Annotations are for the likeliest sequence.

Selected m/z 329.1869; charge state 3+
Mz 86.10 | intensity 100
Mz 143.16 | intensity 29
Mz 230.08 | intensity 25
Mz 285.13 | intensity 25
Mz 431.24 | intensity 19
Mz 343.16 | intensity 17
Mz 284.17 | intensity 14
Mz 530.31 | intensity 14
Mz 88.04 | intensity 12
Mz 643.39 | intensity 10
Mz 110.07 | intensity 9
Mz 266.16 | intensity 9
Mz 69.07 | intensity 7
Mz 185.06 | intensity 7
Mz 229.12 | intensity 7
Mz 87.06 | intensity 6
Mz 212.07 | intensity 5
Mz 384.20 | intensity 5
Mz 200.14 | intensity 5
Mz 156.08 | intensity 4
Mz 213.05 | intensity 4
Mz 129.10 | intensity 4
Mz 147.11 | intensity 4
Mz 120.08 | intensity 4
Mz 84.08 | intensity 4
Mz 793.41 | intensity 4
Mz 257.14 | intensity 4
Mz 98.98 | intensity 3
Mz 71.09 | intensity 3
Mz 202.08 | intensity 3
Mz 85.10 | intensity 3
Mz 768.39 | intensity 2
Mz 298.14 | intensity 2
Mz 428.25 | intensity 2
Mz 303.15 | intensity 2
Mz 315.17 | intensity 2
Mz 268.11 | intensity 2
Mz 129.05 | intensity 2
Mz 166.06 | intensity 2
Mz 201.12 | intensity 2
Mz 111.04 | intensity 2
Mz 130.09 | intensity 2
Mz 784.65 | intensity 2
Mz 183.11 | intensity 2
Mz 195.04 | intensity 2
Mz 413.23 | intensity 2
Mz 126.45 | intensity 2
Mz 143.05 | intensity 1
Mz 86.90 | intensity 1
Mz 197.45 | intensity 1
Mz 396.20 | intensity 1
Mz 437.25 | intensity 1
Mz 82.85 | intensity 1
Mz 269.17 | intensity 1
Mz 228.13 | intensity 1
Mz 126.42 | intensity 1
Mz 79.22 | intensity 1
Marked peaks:
y1 +K: 147.11
y2 +H: 284.17
y3 +F: 431.24
y4 +V: 530.31
y5 +L: 643.39
b2 +ID: 229.12
b3 +N: 343.16
y1-H2O: 129.10
y1-NH3: 130.09
y2-H2O: 266.16
y3-H2O: 413.23
y4-NH3 2+: 257.14
a2: 201.12
a3: 315.17
internal NL-CO: 200.14
internal DN-CO: 202.08
internal NL: 228.13
internal DN: 230.08
internal FH: 285.13
internal VFH: 384.20
Imm-K-NH3: 84.08
Imm-L/I: 86.10
Imm-N: 87.06
Imm-D: 88.04
Imm-H: 110.07
Imm-F: 120.08
Top candidate: IDNLVFHK
Estimated probability: 99%
Alternatives: none close
Modified residues: none
Calculated mass: 984.5393 Da
Mass error: -0.4 ppm
Matched intensity: 75%
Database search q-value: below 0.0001
From protein: Aminoglycoside phosphotransferase domain-containing protein (SMACR_00446, A0A8S8ZSL1)
Location: 222-229
Observed mass: 984.539 Da
Stretches of unproven order: I1-D2

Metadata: The sample originates from Sordaria macrospora. Recorded for this sample: strain: R19027 (wild type); genotype: wild type; genome: PRJNA391581; material: mycelium; time: 7 days; medium: BMM liquid medium; method: trypsin digestion, pH 8. Peptides were produced with trypsin as the protease.